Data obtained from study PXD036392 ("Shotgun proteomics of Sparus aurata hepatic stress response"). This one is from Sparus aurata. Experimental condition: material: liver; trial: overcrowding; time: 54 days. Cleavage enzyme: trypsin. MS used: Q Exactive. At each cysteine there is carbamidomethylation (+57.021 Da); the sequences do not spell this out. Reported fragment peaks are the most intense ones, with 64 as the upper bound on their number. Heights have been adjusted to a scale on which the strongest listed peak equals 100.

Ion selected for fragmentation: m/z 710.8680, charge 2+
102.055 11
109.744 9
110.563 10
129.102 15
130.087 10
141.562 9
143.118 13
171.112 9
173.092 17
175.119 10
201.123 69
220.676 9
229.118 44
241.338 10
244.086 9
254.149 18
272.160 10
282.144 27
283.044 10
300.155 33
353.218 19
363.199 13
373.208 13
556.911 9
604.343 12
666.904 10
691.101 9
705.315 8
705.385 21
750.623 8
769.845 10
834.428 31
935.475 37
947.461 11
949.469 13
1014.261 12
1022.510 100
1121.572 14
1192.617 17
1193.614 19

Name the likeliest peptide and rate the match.
EVAVSTETLQTSR, 0.99

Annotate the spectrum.
y9 1022.510 | a2 201.123 | b2 229.118 | y8 935.475 | b3 300.155 | y7 834.428 | b3-H2O 282.144 | y6 705.385 | y11 iso1 1193.614 | y11 1192.617 | y10 1121.572 | internal VA-CO 143.118 | y3 363.199 | y5 604.343 | a1 102.055 | a3 272.160 | y1 175.119 | internal VA 171.112

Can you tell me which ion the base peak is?
That's y9 at m/z 1022.510, in other words the last 9 residues (STETLQTSR), charge 1+.

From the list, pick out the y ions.
y1, y3, y5, y6, y7, y8, y9, y10 and y11.

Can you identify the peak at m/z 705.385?
The identity of the m/z 705.385 peak is y6: the last 6 residues (TLQTSR), charge 1+.

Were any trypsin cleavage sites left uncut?
None were missed.